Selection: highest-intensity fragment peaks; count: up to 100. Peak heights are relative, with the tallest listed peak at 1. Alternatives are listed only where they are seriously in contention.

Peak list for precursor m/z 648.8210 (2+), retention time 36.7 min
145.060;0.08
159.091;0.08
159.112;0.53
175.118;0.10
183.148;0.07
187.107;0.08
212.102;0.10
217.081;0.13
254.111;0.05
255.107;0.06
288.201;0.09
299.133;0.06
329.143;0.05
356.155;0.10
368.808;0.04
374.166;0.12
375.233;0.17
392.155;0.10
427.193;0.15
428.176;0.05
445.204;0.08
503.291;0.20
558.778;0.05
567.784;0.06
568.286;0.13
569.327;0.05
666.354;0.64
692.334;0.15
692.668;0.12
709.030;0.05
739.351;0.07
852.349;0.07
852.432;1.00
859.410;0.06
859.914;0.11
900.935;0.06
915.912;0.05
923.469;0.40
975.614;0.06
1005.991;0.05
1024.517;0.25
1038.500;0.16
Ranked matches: {"GSQTAWYQSLR": "secure, 99%"}
PTMs: none
Elemental formula: C57H85N17O18
Matched intensity: 60%
Backbone bonds with an ion: 9 of 10
Protein: Tryptophan-rich sensory protein (MSMEG_1131, A0QRI7)
Location: 26-36
Species: Mycolicibacterium smegmatis
Peak assignments: 145.060 -> b2+ | 159.091 -> imm. W | 175.118 -> y1+ | 255.107 -> b3-H2O+ | 288.201 -> y2+ | 356.155 -> b4-H2O+ | 374.166 -> b4+ | 375.233 -> y3+ | 427.193 -> b5-H2O+ | 428.176 -> b5-NH3+ | 445.204 -> b5+ | 503.291 -> y4+ | 567.784 -> y9-H2O++ | 666.354 -> y5+ | 852.432 -> y6+ | 923.469 -> y7+ | 1024.517 -> y8+

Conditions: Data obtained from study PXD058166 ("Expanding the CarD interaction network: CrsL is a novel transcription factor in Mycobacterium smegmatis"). Taxonomy: Mycolicibacterium smegmatis. Cleaved with trypsin. Fragmentation by HCD; spectra measured on Orbitrap Fusion Lumos.